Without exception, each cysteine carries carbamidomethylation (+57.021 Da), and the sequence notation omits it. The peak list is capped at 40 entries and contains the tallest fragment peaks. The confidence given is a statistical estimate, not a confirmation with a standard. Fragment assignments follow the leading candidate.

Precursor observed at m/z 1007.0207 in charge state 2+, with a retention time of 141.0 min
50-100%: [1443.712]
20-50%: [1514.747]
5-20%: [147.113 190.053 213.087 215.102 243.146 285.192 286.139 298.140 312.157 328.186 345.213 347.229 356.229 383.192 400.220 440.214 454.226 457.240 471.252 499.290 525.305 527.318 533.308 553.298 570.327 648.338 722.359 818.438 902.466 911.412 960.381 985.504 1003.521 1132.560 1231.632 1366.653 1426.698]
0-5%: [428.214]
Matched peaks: 147.113 y1, 213.087 int PD, 215.102 int DV, 286.139 int VEG, 312.157 int PDV, 347.229 y3, 383.192 int APDV, 499.290 b4, 533.308 y4, 553.298 b5-NH3, 570.327 b5, 648.338 y5, 722.359 y13²⁺, 818.438 y7, 985.504 y9-H2O, 1003.521 y9, 1132.560 y10, 1231.632 y11, 1443.712 y13, 1514.747 y14
Call: [Carbamyl]-VDIKAPDVEGQGLDWSLK (prob. 60%) / VDIK[Carbamyl]APDVEGQGLDWSLK (prob. 35%)
The site of the modification is ambiguous.
Neutral mass: 2012.027 Da

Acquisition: Sample species: Homo sapiens. Conditions of this sample: strain: LoVo. Protein cleavage by trypsin. Acquired with HCD fragmentation.